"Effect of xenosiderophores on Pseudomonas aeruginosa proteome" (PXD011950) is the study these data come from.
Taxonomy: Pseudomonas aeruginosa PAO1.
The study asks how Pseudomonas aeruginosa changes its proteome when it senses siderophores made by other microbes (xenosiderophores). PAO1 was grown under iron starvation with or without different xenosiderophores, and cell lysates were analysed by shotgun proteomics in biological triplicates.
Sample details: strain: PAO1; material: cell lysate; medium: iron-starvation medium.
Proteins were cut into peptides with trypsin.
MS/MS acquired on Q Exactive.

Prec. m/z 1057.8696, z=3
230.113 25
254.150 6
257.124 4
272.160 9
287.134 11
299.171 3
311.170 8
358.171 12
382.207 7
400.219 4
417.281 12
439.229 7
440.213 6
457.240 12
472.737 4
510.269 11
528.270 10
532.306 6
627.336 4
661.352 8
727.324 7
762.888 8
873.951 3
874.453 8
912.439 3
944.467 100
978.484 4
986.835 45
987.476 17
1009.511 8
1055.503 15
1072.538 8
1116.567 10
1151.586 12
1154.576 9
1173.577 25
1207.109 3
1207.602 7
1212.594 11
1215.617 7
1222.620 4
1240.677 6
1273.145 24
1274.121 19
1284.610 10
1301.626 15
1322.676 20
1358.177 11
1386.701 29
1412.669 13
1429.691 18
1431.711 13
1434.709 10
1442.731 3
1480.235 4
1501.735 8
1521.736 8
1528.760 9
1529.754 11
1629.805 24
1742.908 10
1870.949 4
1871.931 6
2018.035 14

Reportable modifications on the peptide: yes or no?
No, nothing to report.

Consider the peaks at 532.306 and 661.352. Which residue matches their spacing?
For a gap of 129.046, the match is glutamate (E), with residue mass 129.043.

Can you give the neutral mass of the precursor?
3170.587 Da. Working: subtract the proton mass 1.00728 from the m/z, then multiply by 3.

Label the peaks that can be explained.
417.28 → y4
532.31 → y5 +D
661.35 → y6 +E
944.47 → y9 +PGE
472.74 → y9^2
1072.54 → y10 +Q
1173.58 → y11 +T
1528.76 → y14 +VQQ
1629.81 → y15 +T
2018.04 → y18 +FQL
1009.51 → y18^2
1151.59 → y21^2 +ANV
1215.62 → y22^2 +Q
1273.15 → y23^2 +D
1322.68 → y24^2 +V
1358.18 → y25^2 +A
1386.70 → y26^2 +G
272.16 → b3 +AVT
400.22 → b4 +Q
457.24 → b5 +G
528.27 → b6 +A
627.34 → b7 +V
1055.50 → b11
1154.58 → b12 +V
1301.63 → b13 +F
1429.69 → b14 +Q
1742.91 → b17 +LTV
1870.95 → b18 +Q
1207.11 → y22-NH3^2
254.15 → b3-H2O
382.21 → b4-H2O
439.23 → b5-H2O
440.21 → b5-NH3
510.27 → b6-H2O
1284.61 → b13-NH3
1412.67 → b14-NH3
230.11 → internal TQ
257.12 → internal QQ
287.13 → internal TQG
358.17 → internal QQT
1207.60 → y22-NH3^2+i
1529.75 → y14+i

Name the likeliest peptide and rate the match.
- AVTQGAVDQANVFQLTVQQTQPGEEDAKAK (confidence 99%)

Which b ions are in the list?
b3, b4, b5, b6, b7, b11, b12, b13, b14, b17 and b18.

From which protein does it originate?
Type IV pilus inner membrane component PilN (pilN, G3XD30), residues 160 to 189.

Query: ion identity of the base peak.
The peak at m/z 944.467 is assigned to y9, which represents the last 9 residues (PGEEDAKAK), charge 1+.